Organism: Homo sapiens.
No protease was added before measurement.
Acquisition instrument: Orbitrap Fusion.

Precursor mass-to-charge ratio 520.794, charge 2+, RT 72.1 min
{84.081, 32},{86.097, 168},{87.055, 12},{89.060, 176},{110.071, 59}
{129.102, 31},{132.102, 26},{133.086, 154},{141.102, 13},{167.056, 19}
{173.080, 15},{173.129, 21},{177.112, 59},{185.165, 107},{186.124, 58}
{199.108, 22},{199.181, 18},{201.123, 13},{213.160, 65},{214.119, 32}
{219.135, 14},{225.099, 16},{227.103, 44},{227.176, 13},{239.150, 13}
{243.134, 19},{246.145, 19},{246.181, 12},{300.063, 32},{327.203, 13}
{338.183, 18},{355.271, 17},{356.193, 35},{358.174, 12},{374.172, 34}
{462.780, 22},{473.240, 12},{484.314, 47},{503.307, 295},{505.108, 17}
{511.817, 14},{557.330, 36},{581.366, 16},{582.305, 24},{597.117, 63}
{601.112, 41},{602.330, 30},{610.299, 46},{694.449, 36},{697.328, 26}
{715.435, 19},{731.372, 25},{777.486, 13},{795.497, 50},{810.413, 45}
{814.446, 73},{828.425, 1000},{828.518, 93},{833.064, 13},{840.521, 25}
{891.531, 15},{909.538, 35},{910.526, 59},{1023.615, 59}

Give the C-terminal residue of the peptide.
It is leucine or isoleucine (L/I).

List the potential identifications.
LVPEFVHSI (almost certain)

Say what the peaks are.
y1 132.102
y2 219.135
y3 356.193
y5 602.330
y6 731.372
y7 828.425
b2 213.160
y2-H2O 201.123
y3-H2O 338.183
y7-H2O 810.413
a2 185.165
PE-CO internal 199.108
HS internal 225.099
PE internal 227.103
PEF internal 374.172
VPEF internal 473.240
PEFVH internal 610.299
PEFVHS internal 697.328
immonium L/I 86.097
immonium H 110.071

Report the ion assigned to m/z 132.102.
m/z 132.102 is y1: the last residue (I), charge 1+.

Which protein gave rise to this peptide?
Protein TANC1 (TANC1, Q9C0D5), residues 517 to 525.

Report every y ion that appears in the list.
y1, y2, y3, y5, y6 and y7.